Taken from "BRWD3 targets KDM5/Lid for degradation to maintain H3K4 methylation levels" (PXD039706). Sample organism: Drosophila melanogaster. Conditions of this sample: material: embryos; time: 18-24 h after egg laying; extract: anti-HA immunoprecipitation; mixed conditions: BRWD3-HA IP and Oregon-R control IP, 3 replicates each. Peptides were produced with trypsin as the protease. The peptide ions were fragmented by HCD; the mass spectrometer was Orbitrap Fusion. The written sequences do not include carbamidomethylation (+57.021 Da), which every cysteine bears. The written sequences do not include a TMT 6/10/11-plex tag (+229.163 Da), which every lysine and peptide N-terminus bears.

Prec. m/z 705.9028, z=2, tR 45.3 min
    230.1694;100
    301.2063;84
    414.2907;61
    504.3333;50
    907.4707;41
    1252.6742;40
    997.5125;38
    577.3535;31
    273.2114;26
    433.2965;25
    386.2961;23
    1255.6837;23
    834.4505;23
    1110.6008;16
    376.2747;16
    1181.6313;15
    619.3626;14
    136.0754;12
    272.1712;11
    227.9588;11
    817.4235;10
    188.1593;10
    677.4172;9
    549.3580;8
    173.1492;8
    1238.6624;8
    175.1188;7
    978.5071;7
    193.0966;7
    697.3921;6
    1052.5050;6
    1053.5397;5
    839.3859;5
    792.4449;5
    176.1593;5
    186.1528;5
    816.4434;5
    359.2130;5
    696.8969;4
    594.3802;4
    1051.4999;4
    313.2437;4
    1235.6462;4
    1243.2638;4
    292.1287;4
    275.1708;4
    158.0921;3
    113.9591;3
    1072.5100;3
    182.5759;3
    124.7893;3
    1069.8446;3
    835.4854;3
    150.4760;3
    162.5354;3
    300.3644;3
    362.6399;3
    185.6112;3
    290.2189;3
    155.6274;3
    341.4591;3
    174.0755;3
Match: AIYQSDAGK [near certain, 99%]
PTMs: only the fixed ones; Chemical formula: C57[13C]8H105N13[15N]2O19; Theoretical neutral mass: 1409.7920 Da; Precursor mass error: -0.7 ppm; Share of listed intensity explained: 71%; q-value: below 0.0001
Ion assignments: imm(Y) 136.0754, cleaved tag 230.1694, a1 273.2114, internal-YQ 292.1287, b1 301.2063, y1 376.2747, a2 386.2961, b2 414.2907, y2 433.2965, y3 504.3333, a3 549.3580, b3 577.3535, y4 619.3626, parent-H2O++ 696.8969, parent-NH3++ 697.3921, b5 792.4449, y6-H2O 816.4434, y6-NH3 817.4235, y6 834.4505, b6 907.4707, b7 978.5071, y7 997.5125, y8 1110.6008